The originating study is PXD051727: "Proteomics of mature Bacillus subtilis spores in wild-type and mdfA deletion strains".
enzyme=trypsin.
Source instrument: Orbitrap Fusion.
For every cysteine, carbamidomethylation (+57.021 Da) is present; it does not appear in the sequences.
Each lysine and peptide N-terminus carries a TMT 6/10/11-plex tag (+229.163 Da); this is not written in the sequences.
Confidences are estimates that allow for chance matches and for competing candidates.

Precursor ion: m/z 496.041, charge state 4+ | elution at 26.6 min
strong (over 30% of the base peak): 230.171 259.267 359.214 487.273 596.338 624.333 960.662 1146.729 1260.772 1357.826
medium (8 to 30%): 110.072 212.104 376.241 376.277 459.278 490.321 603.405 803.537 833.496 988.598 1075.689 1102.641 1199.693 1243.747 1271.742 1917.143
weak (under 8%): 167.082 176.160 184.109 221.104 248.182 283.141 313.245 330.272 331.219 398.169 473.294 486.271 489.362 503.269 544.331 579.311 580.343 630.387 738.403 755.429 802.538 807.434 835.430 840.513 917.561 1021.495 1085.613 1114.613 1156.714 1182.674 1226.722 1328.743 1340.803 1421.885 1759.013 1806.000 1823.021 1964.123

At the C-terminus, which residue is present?
Lysine (K)

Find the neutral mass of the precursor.
Taking the proton mass 1.00728 off the m/z and then multiplying by 4 gives 1980.135 Da.

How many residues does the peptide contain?
The peptide is 11 residues long.

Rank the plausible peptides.
EQHPNADKLNK
Posterior probability: 99%

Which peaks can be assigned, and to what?
imm. H at 110.072 | int(PN-CO) at 184.109 | int(PN) at 212.104 | cleaved tag at 230.171 | int(PNA) at 283.141 | a(1) at 331.219 | b(1) at 359.214 | y(1) at 376.277 | int(PNAD) at 398.169 | a(2) at 459.278 | y(2)-NH3 at 473.294 | b(2) at 487.273 | y(2) at 490.321 | int(ADK) at 544.331 | a(3) at 596.338 | y(3) at 603.405 | b(3) at 624.333 | int(PNADK) at 755.429 | a(5) at 807.434 | b(5) at 835.430 | y(4) at 960.662 | b(7) at 1021.495 | y(5) at 1075.689 | y(6) at 1146.729 | y(7)-NH3 at 1243.747 | y(7) at 1260.772 | y(8)-NH3 at 1340.803 | y(8) at 1357.826

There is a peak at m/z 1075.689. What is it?
m/z 1075.689 = y(5); the last 5 residues (DKLNK), charge 1+.

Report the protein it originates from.
Phenylalanine--tRNA ligase beta subunit (pheT, P17922), residues 55 to 65.